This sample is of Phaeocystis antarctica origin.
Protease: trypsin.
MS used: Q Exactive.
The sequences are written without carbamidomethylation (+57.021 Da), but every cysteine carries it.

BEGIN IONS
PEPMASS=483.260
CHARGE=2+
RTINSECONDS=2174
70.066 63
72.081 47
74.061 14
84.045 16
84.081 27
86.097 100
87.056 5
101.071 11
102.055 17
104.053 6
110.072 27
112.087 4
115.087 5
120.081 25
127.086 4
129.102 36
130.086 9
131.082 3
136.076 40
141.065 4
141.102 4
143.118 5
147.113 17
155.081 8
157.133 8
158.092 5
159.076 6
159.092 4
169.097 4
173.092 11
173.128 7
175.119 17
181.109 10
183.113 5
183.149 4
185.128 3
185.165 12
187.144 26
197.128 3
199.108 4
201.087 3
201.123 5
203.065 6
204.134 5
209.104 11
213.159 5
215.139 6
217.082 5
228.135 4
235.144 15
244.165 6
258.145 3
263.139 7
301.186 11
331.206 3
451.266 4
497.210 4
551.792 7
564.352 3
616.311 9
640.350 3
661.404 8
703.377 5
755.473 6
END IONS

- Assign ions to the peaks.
  70.066 (Imm-P); 72.081 (Imm-V); 84.081 (Imm-K-NH3); 86.097 (Imm-L/I); 104.053 (Imm-M); 127.086 (int(PG-CO)); 129.102 (y1-H2O); 130.086 (y1-NH3); 131.082 (int(AS-CO)); 136.076 (Imm-Y); 141.065 (int(AS-H2O)); 147.113 (y1); 155.081 (int(PG)); 159.076 (int(AS)); 185.165 (int(VL-CO)); 204.134 (y2); 213.159 (int(VL)); 235.144 (a2); 263.139 (b2); 301.186 (y3); 703.377 (y7)

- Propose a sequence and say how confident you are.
  YVLMASPGK
Assignment confidence: 95%
Also possible: none found

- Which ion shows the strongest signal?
  The peak at m/z 86.097 belongs to Imm-L/I, i.e. the immonium ion of leucine or isoleucine.

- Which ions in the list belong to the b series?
  b2.

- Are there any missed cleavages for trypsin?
  No missed cleavages.

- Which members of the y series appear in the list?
  y1, y2, y3 and y7.